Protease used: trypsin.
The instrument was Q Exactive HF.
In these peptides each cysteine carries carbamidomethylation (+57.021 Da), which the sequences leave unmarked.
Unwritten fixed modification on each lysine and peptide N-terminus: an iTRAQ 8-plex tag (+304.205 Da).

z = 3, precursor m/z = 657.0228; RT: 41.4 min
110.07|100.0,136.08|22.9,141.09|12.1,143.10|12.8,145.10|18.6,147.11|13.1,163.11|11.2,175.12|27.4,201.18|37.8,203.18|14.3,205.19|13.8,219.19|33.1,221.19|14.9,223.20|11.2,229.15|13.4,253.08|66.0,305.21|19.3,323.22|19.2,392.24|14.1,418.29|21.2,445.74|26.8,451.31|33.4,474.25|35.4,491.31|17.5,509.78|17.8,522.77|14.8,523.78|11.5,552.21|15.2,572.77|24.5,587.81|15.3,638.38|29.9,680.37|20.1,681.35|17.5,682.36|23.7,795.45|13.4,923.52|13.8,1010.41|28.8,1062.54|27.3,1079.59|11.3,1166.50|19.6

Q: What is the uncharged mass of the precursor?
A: From (m/z − 1.00728) × 3 we get 1968.047 Da.

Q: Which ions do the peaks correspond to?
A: 175.12 [y1]; 682.36 [y5]; 795.45 [y6]; 1079.59 [y9]; 392.24 [b1]; 491.31 [b2]; 638.38 [b3]; 445.74 [b5 2+]; 474.25 [b6 2+]; 523.78 [b7 2+]; 587.81 [b8 2+]; 110.07 [imm. H]

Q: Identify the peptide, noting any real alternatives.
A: {"SVFHDGVQILEQHR": "very high"}

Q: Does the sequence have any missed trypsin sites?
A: Zero.

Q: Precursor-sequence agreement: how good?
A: The deviation from the calculated m/z of 657.0234 is -0.9 ppm.

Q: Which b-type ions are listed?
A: b1, b2, b3, b5, b6, b7 and b8.

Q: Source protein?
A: Nuclear pore complex protein Nup205 (C7M84_023239, A0A423U4G2), residues 807 to 820.